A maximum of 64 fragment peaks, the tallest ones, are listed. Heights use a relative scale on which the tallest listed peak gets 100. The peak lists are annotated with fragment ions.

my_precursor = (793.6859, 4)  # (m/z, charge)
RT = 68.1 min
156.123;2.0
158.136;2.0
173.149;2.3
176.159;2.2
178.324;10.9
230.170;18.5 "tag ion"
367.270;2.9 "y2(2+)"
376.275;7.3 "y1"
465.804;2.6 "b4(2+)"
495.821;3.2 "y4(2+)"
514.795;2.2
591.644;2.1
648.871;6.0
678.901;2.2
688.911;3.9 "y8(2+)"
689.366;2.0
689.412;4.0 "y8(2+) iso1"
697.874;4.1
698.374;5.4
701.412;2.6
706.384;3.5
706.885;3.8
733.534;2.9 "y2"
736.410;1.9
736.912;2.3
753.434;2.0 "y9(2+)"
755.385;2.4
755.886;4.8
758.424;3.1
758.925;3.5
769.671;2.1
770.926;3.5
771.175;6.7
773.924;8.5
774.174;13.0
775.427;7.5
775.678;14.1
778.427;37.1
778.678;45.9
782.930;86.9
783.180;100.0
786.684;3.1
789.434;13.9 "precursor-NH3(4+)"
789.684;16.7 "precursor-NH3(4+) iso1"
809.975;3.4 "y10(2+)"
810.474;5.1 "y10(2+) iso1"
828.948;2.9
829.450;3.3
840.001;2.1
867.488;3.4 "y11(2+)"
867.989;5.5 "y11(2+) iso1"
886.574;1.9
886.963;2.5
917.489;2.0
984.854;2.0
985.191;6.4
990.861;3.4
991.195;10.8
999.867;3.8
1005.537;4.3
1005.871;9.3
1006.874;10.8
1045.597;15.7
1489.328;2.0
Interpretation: [TMT6plex]-TK[TMT6plex]LEQQVDDLEGSLEQEK[TMT6plex]K[TMT6plex] + a calcium ion in place of two protons (+37.947 Da) (site open) (confidence 0.40)
Neutral mass: 3170.714 Da

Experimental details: In terms of species, the sample is from Mus musculus. The sample: strain: C57BL/6J; material: quadriceps muscle; extract: TiO2 phosphopeptide enrichment (acetyl-lysine flow-through); sex: female; mixed groups: young, aged, aged + Corylin, pooled reference. The digestion used trypsin. MS used: Orbitrap Fusion Lumos.